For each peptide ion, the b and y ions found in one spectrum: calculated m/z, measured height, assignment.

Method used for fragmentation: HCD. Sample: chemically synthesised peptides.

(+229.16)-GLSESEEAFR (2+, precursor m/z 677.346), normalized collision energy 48
175.119 (rel. 999) (y1+)
287.192 (rel. 490) (b1+)
322.187 (rel. 130) (y2+)
393.224 (rel. 340) (y3+)
400.276 (rel. 280) (b2+)
487.308 (rel. 220) (b3+)
522.267 (rel. 150) (y4+)
616.350 (rel. 300) (b4+)
651.310 (rel. 20) (y5+)
703.382 (rel. 190) (b5+)
738.342 (rel. 90) (y6+)
832.425 (rel. 210) (b6+)
867.384 (rel. 20) (y7+)
954.416 (rel. 30) (y8+)
961.468 (rel. 110) (b7+)
1032.505 (rel. 20) (b8+)
1067.500 (rel. 10) (y9+)

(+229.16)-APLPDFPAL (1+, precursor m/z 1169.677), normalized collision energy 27
300.192 (rel. 130) (y3+)
301.207 (rel. 290) (b1+)
398.260 (rel. 50) (b2+)
447.260 (rel. 60) (y4+)
511.344 (rel. 839) (b3+)
608.397 (rel. 10) (b4+)
659.340 (rel. 350) (y6+)
723.424 (rel. 999) (b5+)
772.424 (rel. 20) (y7+)
869.477 (rel. 480) (y8+)
870.492 (rel. 619) (b6+)
967.545 (rel. 40) (b7+)
1038.582 (rel. 90) (b8+)

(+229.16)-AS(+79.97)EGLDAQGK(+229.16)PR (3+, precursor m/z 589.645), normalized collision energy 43
175.119 (rel. 579) (y1+)
272.172 (rel. 300) (y2+)
301.207 (rel. 290) (b1+)
343.729 (rel. 80) (y4++)
407.758 (rel. 60) (y5++)
443.277 (rel. 999) (y6++)
468.206 (rel. 30) (b2+)
500.790 (rel. 60) (y7++)
557.333 (rel. 390) (y8++)
585.843 (rel. 110) (y9++)
650.365 (rel. 30) (y10++)
654.270 (rel. 100) (b4+)
686.451 (rel. 130) (y4+)
814.510 (rel. 50) (y5+)
882.381 (rel. 30) (b6+)
885.547 (rel. 100) (y6+)
1000.574 (rel. 80) (y7+)
1170.679 (rel. 40) (y9+)

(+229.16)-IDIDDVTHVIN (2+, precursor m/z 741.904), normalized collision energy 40
133.061 (rel. 40) (y1+)
246.145 (rel. 20) (y2+)
343.254 (rel. 110) (b1+)
458.281 (rel. 300) (b2+)
482.272 (rel. 20) (y4+)
569.801 (rel. 110) (b8++)
571.365 (rel. 140) (b3+)
619.335 (rel. 10) (b9++)
686.392 (rel. 270) (b4+)
801.419 (rel. 999) (b5+)
900.488 (rel. 380) (b6+)
1001.535 (rel. 460) (b7+)

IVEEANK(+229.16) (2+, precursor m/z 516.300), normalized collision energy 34
213.160 (rel. 490) (b2+)
342.202 (rel. 60) (b3+)
345.703 (rel. 70) (y4++)
376.276 (rel. 340) (y1+)
490.319 (rel. 619) (y2+)
561.356 (rel. 629) (y3+)
690.398 (rel. 470) (y4+)
819.441 (rel. 999) (y5+)

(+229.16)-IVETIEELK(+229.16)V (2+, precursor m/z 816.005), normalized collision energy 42
343.254 (rel. 999) (b1+)
442.323 (rel. 310) (b2+)
475.344 (rel. 250) (y2+)
571.365 (rel. 390) (b3+)
588.428 (rel. 180) (y3+)
672.413 (rel. 350) (b4+)
717.471 (rel. 210) (y4+)
785.497 (rel. 150) (b5+)
846.513 (rel. 110) (y5+)
914.540 (rel. 200) (b6+)
959.597 (rel. 50) (y6+)
1043.582 (rel. 200) (b7+)
1060.645 (rel. 60) (y7+)
1156.666 (rel. 80) (b8+)
1189.688 (rel. 80) (y8+)
1288.756 (rel. 70) (y9+)

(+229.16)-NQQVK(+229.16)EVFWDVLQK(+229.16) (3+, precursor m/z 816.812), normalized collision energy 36
344.213 (rel. 115) (b1+)
376.276 (rel. 999) (y1+)
472.272 (rel. 38) (b2+)
504.334 (rel. 346) (y2+)
528.832 (rel. 115) (b5++)
593.353 (rel. 461) (b6++)
600.330 (rel. 154) (b3+)
617.418 (rel. 269) (y3+)
642.887 (rel. 384) (b7++)
716.422 (rel. 269) (b8++)
809.461 (rel. 154) (b9++)
831.514 (rel. 269) (y5+)
866.975 (rel. 730) (b10++)
916.509 (rel. 230) (b11++)
973.051 (rel. 77) (b12++)
1017.593 (rel. 230) (y6+)
1164.661 (rel. 269) (y7+)
1185.699 (rel. 77) (b6+)
1263.730 (rel. 77) (y8+)
1284.768 (rel. 115) (b7+)
1392.772 (rel. 77) (y9+)

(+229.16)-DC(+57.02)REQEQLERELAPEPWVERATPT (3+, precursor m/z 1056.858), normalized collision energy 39
217.118 (rel. 969) (y2+)
318.166 (rel. 50) (y3+)
345.197 (rel. 839) (b1+)
459.719 (rel. 60) (b5++)
505.228 (rel. 90) (b2+)
524.240 (rel. 180) (b6++)
528.777 (rel. 90) (y9++)
545.304 (rel. 270) (y5+)
588.269 (rel. 230) (b7++)
644.811 (rel. 90) (b8++)
661.329 (rel. 120) (b3+)
709.333 (rel. 190) (b9++)
787.383 (rel. 120) (b10++)
790.372 (rel. 190) (b4+)
851.904 (rel. 130) (b11++)
876.457 (rel. 230) (y15++)
908.446 (rel. 200) (b12++)
943.965 (rel. 120) (b13++)
959.495 (rel. 80) (y8+)
997.521 (rel. 120) (y17++)
1047.473 (rel. 80) (b6+)
1056.547 (rel. 999) (y9+)
1061.550 (rel. 100) (y18++)
1185.590 (rel. 120) (y10+)
1190.101 (rel. 90) (y20++)
1282.643 (rel. 480) (y11+)
1312.634 (rel. 100) (b19++)
1353.680 (rel. 130) (y12+)
1466.764 (rel. 80) (y13+)
1595.806 (rel. 90) (y14+)

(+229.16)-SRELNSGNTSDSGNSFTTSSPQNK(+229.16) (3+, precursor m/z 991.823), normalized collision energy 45
317.202 (rel. 70) (b1+)
358.219 (rel. 90) (y4++)
376.276 (rel. 619) (y1+)
415.240 (rel. 80) (b5++)
473.303 (rel. 210) (b2+)
487.267 (rel. 130) (b7++)
490.319 (rel. 689) (y2+)
544.288 (rel. 180) (b8++)
594.812 (rel. 130) (b9++)
602.346 (rel. 210) (b3+)
618.377 (rel. 300) (y3+)
638.328 (rel. 90) (b10++)
695.842 (rel. 519) (b11++)
715.430 (rel. 999) (y4+)
767.868 (rel. 70) (b13++)
824.890 (rel. 160) (b14++)
829.473 (rel. 100) (b5+)
889.494 (rel. 190) (y6+)
973.526 (rel. 100) (b7+)
990.542 (rel. 210) (y7+)
992.464 (rel. 80) (b17++)
1087.569 (rel. 110) (b8+)
1091.589 (rel. 70) (y8+)
1390.676 (rel. 210) (b11+)

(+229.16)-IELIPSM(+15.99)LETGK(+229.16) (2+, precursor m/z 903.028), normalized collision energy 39
343.254 (rel. 280) (b1+)
376.276 (rel. 120) (y1+)
433.297 (rel. 230) (y2+)
472.297 (rel. 879) (b2+)
534.345 (rel. 240) (y3+)
585.381 (rel. 999) (b3+)
663.387 (rel. 100) (y4+)
698.465 (rel. 549) (b4+)
776.472 (rel. 60) (y5+)
882.550 (rel. 10) (b6+)
1107.592 (rel. 60) (y8+)

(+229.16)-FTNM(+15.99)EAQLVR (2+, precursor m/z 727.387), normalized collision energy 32
175.119 (rel. 999) (y1+)
274.187 (rel. 115) (y2+)
377.239 (rel. 711) (b1+)
387.271 (rel. 96) (y3+)
478.286 (rel. 288) (b2+)
515.330 (rel. 77) (y4+)
586.367 (rel. 922) (y5+)
592.329 (rel. 307) (b3+)
715.410 (rel. 327) (y6+)
739.365 (rel. 115) (b4+)
862.445 (rel. 58) (y7+)
868.407 (rel. 269) (b5+)
939.444 (rel. 230) (b6+)
976.488 (rel. 135) (y8+)
1067.503 (rel. 403) (b7+)
1077.536 (rel. 288) (y9+)
1180.587 (rel. 211) (b8+)
1279.655 (rel. 230) (b9+)

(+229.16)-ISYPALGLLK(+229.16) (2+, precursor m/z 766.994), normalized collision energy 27
343.254 (rel. 809) (b1+)
376.276 (rel. 519) (y1+)
430.286 (rel. 430) (b2+)
470.823 (rel. 60) (y7++)
489.360 (rel. 210) (y2+)
552.355 (rel. 30) (y8++)
593.350 (rel. 999) (b3+)
602.444 (rel. 80) (y3+)
659.465 (rel. 340) (y4+)
690.402 (rel. 50) (b4+)
761.440 (rel. 130) (b5+)
772.549 (rel. 110) (y5+)
843.586 (rel. 60) (y6+)
874.524 (rel. 150) (b6+)
931.545 (rel. 40) (b7+)
940.639 (rel. 689) (y7+)
1044.629 (rel. 90) (b8+)
1103.703 (rel. 100) (y8+)
1157.713 (rel. 80) (b9+)
1190.735 (rel. 310) (y9+)